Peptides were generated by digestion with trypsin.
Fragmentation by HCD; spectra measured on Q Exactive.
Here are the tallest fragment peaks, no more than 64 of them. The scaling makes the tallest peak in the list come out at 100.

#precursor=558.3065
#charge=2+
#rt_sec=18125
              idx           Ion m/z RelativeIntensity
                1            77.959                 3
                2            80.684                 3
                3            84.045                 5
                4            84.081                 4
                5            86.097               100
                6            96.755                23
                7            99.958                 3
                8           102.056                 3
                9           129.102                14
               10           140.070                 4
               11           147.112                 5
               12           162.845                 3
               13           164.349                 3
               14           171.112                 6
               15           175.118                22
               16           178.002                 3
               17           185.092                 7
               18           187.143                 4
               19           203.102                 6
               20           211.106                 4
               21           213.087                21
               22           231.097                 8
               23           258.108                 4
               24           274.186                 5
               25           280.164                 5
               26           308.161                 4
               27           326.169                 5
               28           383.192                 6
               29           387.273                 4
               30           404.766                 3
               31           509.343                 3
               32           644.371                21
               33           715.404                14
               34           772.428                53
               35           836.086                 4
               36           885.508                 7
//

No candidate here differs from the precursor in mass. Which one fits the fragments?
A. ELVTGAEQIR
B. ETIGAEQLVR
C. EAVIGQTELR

ETIGAEQLVR, labeled B.

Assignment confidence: confident, 99%
Peak identities: 84.045: imm. E-H2O | 86.097: imm. L/I | 102.056: a_1 | 171.112: int(IG) | 175.118: y_1 | 203.102: a_2 | 213.087: b_2-H2O | 231.097: b_2 | 258.108: int(EQ) | 274.186: y_2 | 326.169: b_3-H2O | 383.192: b_4-H2O | 387.273: y_3 | 644.371: y_5 | 715.404: y_6 | 772.428: y_7 | 885.508: y_8